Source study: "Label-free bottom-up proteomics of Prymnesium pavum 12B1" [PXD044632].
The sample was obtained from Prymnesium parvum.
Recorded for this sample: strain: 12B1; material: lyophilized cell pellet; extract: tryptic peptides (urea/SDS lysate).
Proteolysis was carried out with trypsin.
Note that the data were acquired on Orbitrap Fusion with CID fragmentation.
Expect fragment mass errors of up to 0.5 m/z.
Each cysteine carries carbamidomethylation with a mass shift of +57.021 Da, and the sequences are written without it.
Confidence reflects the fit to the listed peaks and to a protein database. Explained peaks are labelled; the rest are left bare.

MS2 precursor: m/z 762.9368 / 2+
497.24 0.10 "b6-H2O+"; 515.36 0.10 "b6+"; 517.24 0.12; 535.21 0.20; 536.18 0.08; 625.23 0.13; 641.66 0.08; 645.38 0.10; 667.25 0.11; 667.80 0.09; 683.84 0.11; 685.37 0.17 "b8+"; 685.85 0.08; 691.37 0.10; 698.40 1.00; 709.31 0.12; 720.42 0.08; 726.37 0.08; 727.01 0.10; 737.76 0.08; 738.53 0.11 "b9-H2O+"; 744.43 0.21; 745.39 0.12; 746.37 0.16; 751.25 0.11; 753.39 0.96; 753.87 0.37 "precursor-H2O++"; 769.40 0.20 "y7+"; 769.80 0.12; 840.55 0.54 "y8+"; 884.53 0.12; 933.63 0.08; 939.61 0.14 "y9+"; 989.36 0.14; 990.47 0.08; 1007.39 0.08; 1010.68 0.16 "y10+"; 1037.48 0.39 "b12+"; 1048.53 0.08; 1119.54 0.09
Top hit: LATSAAAVAPIAAELR
ID confidence: very likely, 90%
Runners-up: none found
Modifications: none | Elemental formula: C67H117N19O21 | Protein match: ABC transporter domain-containing protein (AB1Y20_007851, A0AB34IT28) | Organism: Prymnesium parvum | Precursor neutral mass: 1523.859 Da